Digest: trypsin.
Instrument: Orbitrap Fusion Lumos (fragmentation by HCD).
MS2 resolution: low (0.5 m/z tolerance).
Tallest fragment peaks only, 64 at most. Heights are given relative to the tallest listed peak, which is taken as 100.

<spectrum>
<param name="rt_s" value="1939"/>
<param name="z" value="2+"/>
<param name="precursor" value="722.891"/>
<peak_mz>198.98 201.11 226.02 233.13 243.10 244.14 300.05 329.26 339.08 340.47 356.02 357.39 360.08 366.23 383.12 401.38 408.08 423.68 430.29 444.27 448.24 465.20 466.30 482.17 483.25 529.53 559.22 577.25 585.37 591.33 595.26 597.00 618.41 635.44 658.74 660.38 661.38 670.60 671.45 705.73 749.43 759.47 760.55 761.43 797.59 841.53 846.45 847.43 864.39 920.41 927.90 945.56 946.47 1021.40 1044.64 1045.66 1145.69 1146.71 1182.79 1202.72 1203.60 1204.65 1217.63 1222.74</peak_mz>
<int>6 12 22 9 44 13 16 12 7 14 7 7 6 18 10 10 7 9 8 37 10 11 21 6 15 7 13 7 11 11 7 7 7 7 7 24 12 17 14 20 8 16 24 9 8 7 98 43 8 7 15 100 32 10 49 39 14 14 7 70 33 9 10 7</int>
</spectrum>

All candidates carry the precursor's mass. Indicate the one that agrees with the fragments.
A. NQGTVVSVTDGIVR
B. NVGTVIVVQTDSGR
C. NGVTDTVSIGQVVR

The answer is NQGTVVSVTDGIVR, option A. Tally of matched b and y ions: 13 for A, 0 for B and 1 for C.

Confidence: secure
Peaks accounted for:
- y4, 444.27
- y5, 559.22
- y6, 660.38
- y7, 759.47
- y8, 846.45
- y8^2, 423.68
- y9, 945.56
- y10, 1044.64
- y11, 1145.69
- y12, 1202.72
- b2, 243.10
- b3, 300.05
- b2-NH3, 226.02
- b4-H2O, 383.12
- b5-H2O, 482.17
- b5-NH3, 483.25
- y6 M+1, 661.38
- y8 M+1, 847.43
- y9 M+1, 946.47
- y10 M+1, 1045.66
- y12 M+1, 1203.60